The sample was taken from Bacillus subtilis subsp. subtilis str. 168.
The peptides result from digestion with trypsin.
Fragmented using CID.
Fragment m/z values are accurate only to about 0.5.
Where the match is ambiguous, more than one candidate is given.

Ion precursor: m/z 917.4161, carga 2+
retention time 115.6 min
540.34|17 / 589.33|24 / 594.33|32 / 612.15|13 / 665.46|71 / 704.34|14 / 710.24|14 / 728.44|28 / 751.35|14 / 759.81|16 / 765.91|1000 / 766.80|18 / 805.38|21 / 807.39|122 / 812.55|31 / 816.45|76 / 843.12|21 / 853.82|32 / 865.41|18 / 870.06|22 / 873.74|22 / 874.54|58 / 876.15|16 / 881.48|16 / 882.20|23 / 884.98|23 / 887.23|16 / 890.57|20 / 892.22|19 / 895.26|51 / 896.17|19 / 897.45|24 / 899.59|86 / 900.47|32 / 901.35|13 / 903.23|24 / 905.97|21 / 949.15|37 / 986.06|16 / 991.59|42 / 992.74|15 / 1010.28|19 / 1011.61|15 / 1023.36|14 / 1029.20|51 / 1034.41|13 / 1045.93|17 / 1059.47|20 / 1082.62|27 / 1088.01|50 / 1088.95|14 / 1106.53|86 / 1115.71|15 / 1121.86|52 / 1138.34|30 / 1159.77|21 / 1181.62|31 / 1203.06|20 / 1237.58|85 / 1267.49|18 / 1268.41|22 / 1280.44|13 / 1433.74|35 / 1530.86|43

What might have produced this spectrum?
DSTPPVMDWTDEAIEK
Est. probability: 99%

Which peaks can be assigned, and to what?
- y5, 589.33
- b7, 728.44
- y13^2+, 765.91
- y7, 805.38
- y14-H2O^2+, 807.39
- y14^2+, 816.45
- y8, 991.59
- y8 13C, 992.74
- y9, 1106.53
- y10, 1237.58
- y12, 1433.74
- y13, 1530.86

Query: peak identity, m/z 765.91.
Peak at m/z 765.91, assigned y13^2+: the last 13 residues (PPVMDWTDEAIEK), charge 2+.

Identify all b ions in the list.
b7.

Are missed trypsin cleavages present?
None.

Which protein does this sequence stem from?
DNA-entry nuclease inhibitor (nin, P12669), residues 23 to 38.